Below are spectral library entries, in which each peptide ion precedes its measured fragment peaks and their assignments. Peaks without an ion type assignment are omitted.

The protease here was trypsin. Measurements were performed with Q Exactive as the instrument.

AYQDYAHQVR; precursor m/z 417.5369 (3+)
BEGIN PEAKS
101.071;0.042 = immonium Q,
110.072;0.129 = immonium H,
136.076;1.000 = immonium Y,
175.120;0.083 = y1,
207.114;0.160 = a2,
228.135;0.020 = internal QV,
244.094;0.018 = internal QD,
257.162;0.026 = y2-NH3,
266.126;0.024 = internal HQ,
274.188;0.027 = y2,
402.249;0.097 = y3,
539.305;0.249 = y4,
610.344;0.149 = y5,
888.436;0.052 = y7,
999.471;0.081 = y8-NH3
END PEAKS
Estimated confidence: almost certain, 99%